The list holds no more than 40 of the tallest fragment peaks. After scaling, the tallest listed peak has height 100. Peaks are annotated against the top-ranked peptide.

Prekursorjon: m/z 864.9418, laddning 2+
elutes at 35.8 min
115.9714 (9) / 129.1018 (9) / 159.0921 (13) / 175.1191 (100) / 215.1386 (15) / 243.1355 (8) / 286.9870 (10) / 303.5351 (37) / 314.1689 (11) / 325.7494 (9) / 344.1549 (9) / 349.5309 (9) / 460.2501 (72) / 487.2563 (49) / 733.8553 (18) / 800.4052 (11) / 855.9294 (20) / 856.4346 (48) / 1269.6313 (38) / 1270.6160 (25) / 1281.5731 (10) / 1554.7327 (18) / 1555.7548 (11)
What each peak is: 175.1191 y_1, 215.1386 a_2, 243.1355 b_2, 314.1689 b_3, 344.1549 y_3-NH3, 460.2501 y_4, 487.2563 y_8 2+, 855.9294 prec-H2O 2+, 856.4346 prec-NH3 2+, 1269.6313 b_11
Top candidate: ELAVEVDRLEDVADR - 90%
Chemical formula: C72H121N21O28
Theoretical neutral mass: 1727.8690 Da
Mass error: +0.0 ppm
Backbone bonds with an ion: 5 of 14
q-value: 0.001

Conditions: Organism: Pyrococcus furiosus. Structure-function study of archaeal RNA polymerase and Spt4/5 in Pyrococcus furiosus. Affinity purification-mass spectrometry compared His-tagged RNA polymerase (rpoD-tagged strain) pulldowns with a His-tag-only control strain to identify interacting proteins, four replicates each. Sample conditions: strain: HisOnly; material: His-tag affinity eluate from cell lysate; genotype: plasmid expressing 6xHis-tag only; treatment: pulldown bait: His-tag only (control); time: 12 hours growth; medium: half-strength SME with yeast extract, peptone, pyruvate; setting: 95 °C, anaerobic. Proteolytic enzyme: trypsin. Mass spectrometer used: Q Exactive HF.